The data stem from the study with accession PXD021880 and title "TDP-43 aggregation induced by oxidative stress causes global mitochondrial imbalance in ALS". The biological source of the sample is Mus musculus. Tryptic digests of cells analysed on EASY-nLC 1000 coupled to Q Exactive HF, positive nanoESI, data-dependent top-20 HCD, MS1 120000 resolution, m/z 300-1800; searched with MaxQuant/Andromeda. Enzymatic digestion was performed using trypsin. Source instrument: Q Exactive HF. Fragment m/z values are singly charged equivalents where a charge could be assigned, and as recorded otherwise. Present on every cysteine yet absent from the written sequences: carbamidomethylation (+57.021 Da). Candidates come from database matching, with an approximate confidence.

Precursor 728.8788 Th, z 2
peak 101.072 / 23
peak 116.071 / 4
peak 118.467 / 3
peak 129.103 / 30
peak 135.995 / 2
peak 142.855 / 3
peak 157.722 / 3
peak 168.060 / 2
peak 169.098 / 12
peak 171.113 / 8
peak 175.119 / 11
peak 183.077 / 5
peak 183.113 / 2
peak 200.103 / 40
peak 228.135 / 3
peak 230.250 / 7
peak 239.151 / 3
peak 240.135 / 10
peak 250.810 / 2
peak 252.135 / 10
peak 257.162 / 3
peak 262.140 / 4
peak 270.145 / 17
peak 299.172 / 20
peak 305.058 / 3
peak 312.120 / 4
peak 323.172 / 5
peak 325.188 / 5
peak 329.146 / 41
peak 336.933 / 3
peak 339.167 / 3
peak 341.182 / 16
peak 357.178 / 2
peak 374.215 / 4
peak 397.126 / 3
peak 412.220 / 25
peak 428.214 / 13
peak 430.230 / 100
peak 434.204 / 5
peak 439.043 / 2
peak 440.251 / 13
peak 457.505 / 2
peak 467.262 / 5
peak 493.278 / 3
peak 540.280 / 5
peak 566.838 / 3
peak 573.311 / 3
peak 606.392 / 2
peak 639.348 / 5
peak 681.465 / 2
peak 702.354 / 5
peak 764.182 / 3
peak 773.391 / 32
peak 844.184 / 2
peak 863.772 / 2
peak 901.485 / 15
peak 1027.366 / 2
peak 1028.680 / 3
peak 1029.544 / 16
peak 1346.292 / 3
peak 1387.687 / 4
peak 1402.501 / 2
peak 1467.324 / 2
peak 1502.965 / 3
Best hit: AQEVQKAEAQAQR (very high, 99%)
PTMs: none | Chemical formula: C59H101N21O22 | Theoretical neutral mass: 1455.7430 Da | Neutral mass: 1455.743 Da | Peptide ends: one end was not made by the enzyme
Peak identities: y1 (175.119), y3 (374.215), y5 (573.311), y6 (702.354), y7 (773.391), y8 (901.485), y9 (1029.544), b2 (200.103), b3 (329.146), b4 (428.214), b2-NH3 (183.077), b3-NH3 (312.120), int. QEV-H2O (339.167), int. QEV (357.178), imm Q (101.072)